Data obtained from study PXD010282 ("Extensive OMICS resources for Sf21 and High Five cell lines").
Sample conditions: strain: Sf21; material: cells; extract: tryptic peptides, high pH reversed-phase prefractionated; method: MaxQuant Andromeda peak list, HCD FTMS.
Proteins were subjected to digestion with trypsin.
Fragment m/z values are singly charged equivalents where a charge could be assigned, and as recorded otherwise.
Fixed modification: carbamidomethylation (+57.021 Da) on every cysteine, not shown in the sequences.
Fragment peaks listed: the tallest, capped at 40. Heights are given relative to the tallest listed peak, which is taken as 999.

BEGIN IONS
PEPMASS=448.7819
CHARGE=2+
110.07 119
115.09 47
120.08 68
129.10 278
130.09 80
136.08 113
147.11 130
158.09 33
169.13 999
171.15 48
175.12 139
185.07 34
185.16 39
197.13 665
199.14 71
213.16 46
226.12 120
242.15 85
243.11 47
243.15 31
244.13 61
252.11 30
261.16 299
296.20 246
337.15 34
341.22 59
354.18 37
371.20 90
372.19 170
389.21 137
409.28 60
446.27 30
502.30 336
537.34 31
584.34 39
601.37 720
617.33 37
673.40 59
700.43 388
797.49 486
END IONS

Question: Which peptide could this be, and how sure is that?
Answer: VPVVLQNK
Reliability: secure
Could also be: none

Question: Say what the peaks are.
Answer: 147.11 [y1], 261.16 [y2], 389.21 [y3], 502.30 [y4], 601.37 [y5], 700.43 [y6], 797.49 [y7], 197.13 [b2], 296.20 [b3], 129.10 [y1-H2O], 130.09 [y1-NH3], 243.15 [y2-H2O], 244.13 [y2-NH3], 371.20 [y3-H2O], 372.19 [y3-NH3], 584.34 [y5-NH3], 169.13 [a2], 171.15 [internal VV-CO], 185.16 [internal VL-CO], 199.14 [internal VV], 213.16 [internal VL], 242.15 [internal LQ], 243.11 [internal QN], 341.22 [internal VLQ], 409.28 [internal PVVL], 537.34 [internal PVVLQ]